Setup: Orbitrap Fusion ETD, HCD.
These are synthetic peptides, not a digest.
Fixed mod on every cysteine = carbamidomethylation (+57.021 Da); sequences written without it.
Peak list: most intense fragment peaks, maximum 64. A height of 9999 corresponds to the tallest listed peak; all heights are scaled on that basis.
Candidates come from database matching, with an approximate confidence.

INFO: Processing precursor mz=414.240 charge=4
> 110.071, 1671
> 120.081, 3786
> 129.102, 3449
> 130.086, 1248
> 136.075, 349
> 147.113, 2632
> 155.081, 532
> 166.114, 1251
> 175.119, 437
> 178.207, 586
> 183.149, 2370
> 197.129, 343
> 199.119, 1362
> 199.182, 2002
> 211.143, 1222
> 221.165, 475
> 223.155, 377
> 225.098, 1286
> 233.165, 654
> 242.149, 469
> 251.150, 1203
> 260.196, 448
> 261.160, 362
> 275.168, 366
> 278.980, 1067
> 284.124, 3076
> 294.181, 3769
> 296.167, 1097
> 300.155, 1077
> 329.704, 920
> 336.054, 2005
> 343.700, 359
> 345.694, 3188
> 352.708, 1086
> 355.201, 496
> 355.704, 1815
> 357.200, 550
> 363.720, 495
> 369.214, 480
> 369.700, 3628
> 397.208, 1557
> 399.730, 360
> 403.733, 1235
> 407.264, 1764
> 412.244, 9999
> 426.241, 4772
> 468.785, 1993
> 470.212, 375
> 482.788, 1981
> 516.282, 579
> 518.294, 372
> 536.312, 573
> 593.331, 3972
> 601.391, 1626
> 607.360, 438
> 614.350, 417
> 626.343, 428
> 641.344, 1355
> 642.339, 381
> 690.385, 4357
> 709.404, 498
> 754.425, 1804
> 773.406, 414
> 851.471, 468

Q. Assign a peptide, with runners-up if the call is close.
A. HLKDFPILPGEIFK
Chance of being right: 99%
Also possible: none found

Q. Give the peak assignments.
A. {"110.071": "imm H", "120.081": "imm F", "129.102": "y1-H2O", "130.086": "y1-NH3", "147.113": "y1", "155.081": "internal PG", "183.149": "internal PI-CO", "211.143": "internal PI", "223.155": "a2", "233.165": "internal IF-CO", "251.150": "b2", "261.160": "internal IF", "284.124": "internal PGE", "294.181": "y2", "300.155": "internal GEI", "345.694": "y6²⁺", "369.700": "b6²⁺", "397.208": "internal LPGE", "407.264": "y3", "426.241": "b7²⁺", "482.788": "b8²⁺", "518.294": "y4-H2O", "536.312": "y4", "593.331": "y5", "641.344": "b5", "642.339": "b5 iso1", "690.385": "y6", "754.425": "b13²⁺", "851.471": "b7"}

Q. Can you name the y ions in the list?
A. y1, y2, y3, y4, y5 and y6.

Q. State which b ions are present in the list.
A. b2, b5, b6, b7, b8 and b13.